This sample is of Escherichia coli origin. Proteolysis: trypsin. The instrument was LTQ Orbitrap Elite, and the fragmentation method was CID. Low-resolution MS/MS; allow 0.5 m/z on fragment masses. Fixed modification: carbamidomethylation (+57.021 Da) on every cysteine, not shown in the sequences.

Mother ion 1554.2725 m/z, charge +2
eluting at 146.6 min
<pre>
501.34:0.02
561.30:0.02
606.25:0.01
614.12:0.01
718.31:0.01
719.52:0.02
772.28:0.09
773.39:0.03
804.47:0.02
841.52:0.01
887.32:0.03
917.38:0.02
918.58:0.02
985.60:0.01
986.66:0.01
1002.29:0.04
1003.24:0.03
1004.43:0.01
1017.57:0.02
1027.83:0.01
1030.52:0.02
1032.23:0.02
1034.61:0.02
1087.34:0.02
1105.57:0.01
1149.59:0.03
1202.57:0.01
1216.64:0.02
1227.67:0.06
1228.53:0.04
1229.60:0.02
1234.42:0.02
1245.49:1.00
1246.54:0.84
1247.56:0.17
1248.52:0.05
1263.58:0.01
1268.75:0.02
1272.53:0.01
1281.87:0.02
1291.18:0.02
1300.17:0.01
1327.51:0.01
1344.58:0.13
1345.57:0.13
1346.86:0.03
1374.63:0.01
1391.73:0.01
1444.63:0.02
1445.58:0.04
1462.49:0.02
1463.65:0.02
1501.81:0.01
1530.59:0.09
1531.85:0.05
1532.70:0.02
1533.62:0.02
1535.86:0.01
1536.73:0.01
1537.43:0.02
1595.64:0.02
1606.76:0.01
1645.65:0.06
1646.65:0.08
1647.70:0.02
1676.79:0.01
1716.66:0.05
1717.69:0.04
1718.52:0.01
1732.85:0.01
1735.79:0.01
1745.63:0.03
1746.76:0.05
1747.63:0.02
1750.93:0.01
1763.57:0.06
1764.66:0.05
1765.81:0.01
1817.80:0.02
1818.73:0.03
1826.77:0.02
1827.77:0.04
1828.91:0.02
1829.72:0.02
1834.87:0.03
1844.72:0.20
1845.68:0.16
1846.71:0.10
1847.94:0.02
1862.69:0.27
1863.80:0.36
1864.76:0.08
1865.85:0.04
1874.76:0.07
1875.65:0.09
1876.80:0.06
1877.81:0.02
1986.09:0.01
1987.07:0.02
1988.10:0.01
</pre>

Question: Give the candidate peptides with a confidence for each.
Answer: YSELLLSELGQGTADWVPNFDGTLQEPK, 0.99

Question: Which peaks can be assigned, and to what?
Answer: y7 (772.28), y7 13C (773.39), y8 (887.32), b8-H2O (917.38), y11 (1245.49), y11 13C (1246.54), y12 (1344.58), y12 13C (1345.57), b14-NH3 (1445.58), b14 (1462.49), b14 13C (1463.65), y13 (1530.59), y14 (1645.65), y15 (1716.66), y15 13C (1717.69), b16-H2O (1745.63), b16-NH3 (1746.76), b16-NH3 13C (1747.63), b16 (1763.57), b16 13C (1764.66), a17 (1834.87), b17-H2O (1844.72), b17-H2O 13C (1845.68), b17 (1862.69), b17 13C (1863.80), y17 (1874.76), y17 13C (1875.65)